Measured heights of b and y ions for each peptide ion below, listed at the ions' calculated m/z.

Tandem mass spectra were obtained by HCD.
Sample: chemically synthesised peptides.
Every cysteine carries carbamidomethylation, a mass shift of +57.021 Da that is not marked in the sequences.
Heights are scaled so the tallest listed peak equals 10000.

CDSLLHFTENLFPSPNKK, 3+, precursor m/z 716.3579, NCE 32
(147.1128 | 500) y1+
(275.2078 | 300) y2+
(276.0649 | 1100) b2+
(335.6978 | 2000) y6++
(363.0969 | 700) b3+
(363.6656 | 100) b6++
(389.2507 | 100) y3+
(409.2320 | 800) y7++
(476.1810 | 200) b4+
(486.3035 | 3101) y4+
(487.7237 | 200) b8++
(552.2449 | 500) b9++
(573.3355 | 1100) y5+
(589.2650 | 300) b5+
(609.2664 | 3000) b10++
(665.8085 | 1100) b11++
(670.3882 | 10000) y6+
(711.3748 | 200) y12++
(726.3239 | 700) b6+
(779.9042 | 400) y13++
(817.4567 | 2000) y7+
(836.4463 | 200) y14++
(873.3923 | 500) b7+
(936.5043 | 300) y16++
(974.4400 | 400) b8+
(1044.5836 | 200) y9+
(1103.4827 | 700) b9+
(1173.6262 | 100) y10+
(1217.5255 | 2100) b10+
(1274.6740 | 200) y11+
(1330.6096 | 1300) b11+
(1421.7423 | 200) y12+
(1477.6780 | 200) b12+

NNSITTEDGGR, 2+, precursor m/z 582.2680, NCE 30
(175.1190 | 600) y1+
(229.0931 | 2300) b2+
(289.1619 | 1600) y3+
(316.1252 | 1899) b3+
(368.1670 | 100) y7++
(404.1888 | 800) y4+
(533.2314 | 1300) y5+
(634.2791 | 2700) y6+
(735.3268 | 10000) y7+
(848.4108 | 3501) y8+
(935.4429 | 3201) y9+

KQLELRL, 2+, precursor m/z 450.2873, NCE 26
(132.1019 | 500) y1+
(257.1608 | 500) b2+
(288.2030 | 400) y2+
(370.2449 | 400) b3+
(384.7400 | 500) b6++
(386.2398 | 300) y6++
(401.2871 | 1899) y3+
(499.2875 | 400) b4+
(530.3297 | 2100) y4+
(643.4138 | 8301) y5+
(771.4723 | 10000) y6+

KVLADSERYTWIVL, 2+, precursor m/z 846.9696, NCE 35
(132.1019 | 2083) y1+
(228.1707 | 4583) b2+
(231.1703 | 6251) y2+
(341.2547 | 2917) b3+
(412.2918 | 834) b4+
(527.3188 | 2083) b5+
(582.3064 | 5834) b10++
(675.3461 | 10000) b11++
(731.8881 | 4166) b12++
(781.4223 | 1667) b13++
(899.4945 | 1667) b8+
(1163.6055 | 4166) b10+
(1166.6205 | 5000) y9+
(1281.6473 | 2917) y10+
(1349.6848 | 3751) b11+
(1352.6844 | 5000) y11+
(1462.7689 | 1667) b12+
(1465.7686 | 5834) y12+

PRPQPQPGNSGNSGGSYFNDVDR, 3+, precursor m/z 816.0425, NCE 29
(175.1190 | 2236) y1+
(195.1108 | 395) y3++
(254.1611 | 4868) b2+
(290.1459 | 658) y2+
(352.6956 | 1710) b6++
(389.2143 | 1710) y3+
(429.7327 | 395) b8++
(464.7116 | 395) y7++
(479.2725 | 3816) b4+
(486.7541 | 921) b9++
(504.2412 | 789) y4+
(530.2701 | 658) b10++
(558.7809 | 395) b11++
(576.3253 | 395) b5+
(608.7651 | 263) y11++
(615.8024 | 2236) b12++
(618.2842 | 2632) y5+
(659.3184 | 1842) b13++
(687.8291 | 789) b14++
(704.3839 | 10000) b6+
(716.3398 | 1184) b15++
(759.8558 | 658) b16++
(765.3526 | 5264) y6+
(841.3875 | 789) b17++
(858.4581 | 1053) b8+
(871.8719 | 6313) y17++
(928.4159 | 3552) y7+
(972.5010 | 1710) b9+
(984.4276 | 1578) y19++
(1015.4479 | 1974) y8+
(1029.4567 | 395) b20++
(1072.4694 | 3420) y9+
(1078.9908 | 395) b21++
(1096.9833 | 921) y21++
(1116.5544 | 1053) b11+
(1129.4908 | 4868) y10+
(1136.5043 | 395) b22++
(1216.5229 | 2764) y11+
(1230.5974 | 789) b12+
(1330.5658 | 1316) y12+
(1387.5873 | 1184) y13+
(1474.6194 | 658) y14+
(1645.6837 | 263) y16+
(1742.7365 | 789) y17+

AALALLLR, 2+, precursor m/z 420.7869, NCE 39
(143.0815 | 8101) b2+
(175.1190 | 700) y1+
(256.1656 | 800) b3+
(288.2030 | 3000) y2+
(401.2871 | 6001) y3+
(514.3712 | 10000) y4+
(585.4083 | 2200) y5+
(698.4923 | 4600) y6+
(769.5294 | 900) y7+